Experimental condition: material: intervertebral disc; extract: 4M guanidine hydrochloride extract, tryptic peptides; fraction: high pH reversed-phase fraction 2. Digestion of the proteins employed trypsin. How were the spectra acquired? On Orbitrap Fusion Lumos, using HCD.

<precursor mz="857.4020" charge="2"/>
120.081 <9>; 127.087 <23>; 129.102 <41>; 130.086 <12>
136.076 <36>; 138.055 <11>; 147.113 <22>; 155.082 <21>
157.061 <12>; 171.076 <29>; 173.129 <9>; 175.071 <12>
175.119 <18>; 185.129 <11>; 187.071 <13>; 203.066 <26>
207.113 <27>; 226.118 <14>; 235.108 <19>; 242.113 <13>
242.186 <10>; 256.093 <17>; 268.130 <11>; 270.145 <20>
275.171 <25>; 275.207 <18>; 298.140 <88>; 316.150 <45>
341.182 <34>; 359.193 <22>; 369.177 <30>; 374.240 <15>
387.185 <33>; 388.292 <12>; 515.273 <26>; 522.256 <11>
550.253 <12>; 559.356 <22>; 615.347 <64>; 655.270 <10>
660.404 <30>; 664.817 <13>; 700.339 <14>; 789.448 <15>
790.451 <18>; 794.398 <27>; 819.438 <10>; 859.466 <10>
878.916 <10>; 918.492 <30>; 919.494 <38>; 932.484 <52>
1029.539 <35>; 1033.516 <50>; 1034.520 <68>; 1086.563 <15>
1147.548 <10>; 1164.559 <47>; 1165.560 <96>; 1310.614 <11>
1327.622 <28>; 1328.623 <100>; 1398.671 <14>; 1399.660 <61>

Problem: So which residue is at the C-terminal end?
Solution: That is lysine (K).

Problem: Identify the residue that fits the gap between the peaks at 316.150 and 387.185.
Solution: The residue matching the gap of 71.035 is alanine (A), residue mass 71.037.

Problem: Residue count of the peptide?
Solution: The peptide is 15 residues long.

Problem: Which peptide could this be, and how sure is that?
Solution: {"N[Deamidated]SIAYMDEETGNLKK": "confident"}

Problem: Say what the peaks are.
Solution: y1 147.113; y2 275.207; y3 388.292; y5 559.356; y6 660.404; y7 789.448; y8 918.492; y9 1033.516; y10 1164.559; y11 1327.622; b2 203.066; b3 316.150; b4 387.185; b5 550.253; y1-H2O 129.102; y1-NH3 130.086; b3-H2O 298.140; b4-H2O 369.177; a2 175.071; a4 359.193; a5 522.256; imm(Y) 136.076

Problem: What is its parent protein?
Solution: Collagen alpha-2(I) chain (COL1A2, P08123), residues 1274 to 1288.